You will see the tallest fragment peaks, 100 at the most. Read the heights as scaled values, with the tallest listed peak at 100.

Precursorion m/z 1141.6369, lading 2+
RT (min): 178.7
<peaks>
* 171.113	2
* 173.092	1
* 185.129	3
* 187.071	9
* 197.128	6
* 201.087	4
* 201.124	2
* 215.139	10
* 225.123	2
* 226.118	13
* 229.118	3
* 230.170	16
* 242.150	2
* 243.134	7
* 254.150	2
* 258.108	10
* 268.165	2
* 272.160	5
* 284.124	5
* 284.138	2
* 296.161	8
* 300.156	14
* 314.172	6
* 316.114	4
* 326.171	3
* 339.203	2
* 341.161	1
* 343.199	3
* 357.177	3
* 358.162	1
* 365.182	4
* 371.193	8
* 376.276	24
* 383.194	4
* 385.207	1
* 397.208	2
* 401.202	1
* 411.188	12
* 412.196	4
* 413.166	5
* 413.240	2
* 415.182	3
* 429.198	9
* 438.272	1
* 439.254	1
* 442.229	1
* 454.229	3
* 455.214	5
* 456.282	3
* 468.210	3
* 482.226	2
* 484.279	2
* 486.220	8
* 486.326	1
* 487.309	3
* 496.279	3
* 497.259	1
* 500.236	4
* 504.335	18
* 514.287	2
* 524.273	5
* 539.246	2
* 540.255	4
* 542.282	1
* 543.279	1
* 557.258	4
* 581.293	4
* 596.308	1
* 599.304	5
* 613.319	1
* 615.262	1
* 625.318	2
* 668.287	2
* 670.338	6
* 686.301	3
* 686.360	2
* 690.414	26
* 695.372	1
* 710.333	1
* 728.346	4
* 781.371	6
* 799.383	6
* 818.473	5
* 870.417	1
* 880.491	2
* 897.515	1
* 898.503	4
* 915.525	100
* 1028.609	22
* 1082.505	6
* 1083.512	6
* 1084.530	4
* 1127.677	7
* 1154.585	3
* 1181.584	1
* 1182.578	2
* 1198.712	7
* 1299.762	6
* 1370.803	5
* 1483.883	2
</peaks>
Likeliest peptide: EIADLGEALATAVIPQWQK[+229.1629]
Assignment confidence: 0.99
Chemical formula: C101[13C]4H169N24[15N]O31 | Mass error: +3.1 ppm | Explained intensity: 77% | Bonds covered: 17 of 18 | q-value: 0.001 | Protein match: Alanine--tRNA ligase, cytoplasmic (AARS1, P49588) | Residues: 794-812 | Protein's organism: Homo sapiens | Observed mass: 2281.259 Da
Ion assignments:
ion	m/z
y5	915.53
y3	690.41
y1	376.28
y6	1028.61
y2	504.34
tag ion	230.17
internal IAD	300.16
internal PQ	226.12
b4-H2O	411.19
a2	215.14
internal GEA	258.11
internal AD	187.07
b4	429.20
b3-H2O	296.16
internal LGEA	371.19
b2	243.13
y8	1198.71
y7	1127.68
b8	799.38
y9	1299.76
b3	314.17
b8-H2O	781.37
y10	1370.80
y4	818.47
b6	599.30
b5-H2O	524.27
internal TAV	272.16
internal EA	201.09
y5-NH3	898.50
b6-H2O	581.29
internal PQW	412.20
b7	728.35
internal PQWQ	540.26
y2-NH3	487.31
internal DLGE	415.18
internal ADLG	357.18
internal DL	229.12
internal ATAV	343.20
internal IA	185.13
internal IPQ	339.20
a5	514.29
internal DL-CO	201.12
internal TAV-H2O	254.15
y11	1483.88
internal LG	171.11
internal IADL	413.24
b2-H2O	225.12
internal VIPQ	438.27
internal AT	173.09
b7-H2O	710.33
b5	542.28
a4	401.20
y2-H2O	486.33
internal EALA	385.21

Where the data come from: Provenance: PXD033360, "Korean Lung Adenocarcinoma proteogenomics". The sample was prepared from Homo sapiens. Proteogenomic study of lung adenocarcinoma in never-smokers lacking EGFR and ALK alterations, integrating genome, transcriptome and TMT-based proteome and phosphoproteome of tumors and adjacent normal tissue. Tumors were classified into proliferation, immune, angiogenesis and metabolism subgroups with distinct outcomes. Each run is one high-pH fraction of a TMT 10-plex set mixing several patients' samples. The sample: material: lung tissue; clinical group: never-smoker lung adenocarcinoma without EGFR or ALK alteration; extract: tryptic peptides, high-pH reversed-phase fraction, global proteome; fraction: 21. The protease here was trypsin. Measured on Q Exactive (HCD).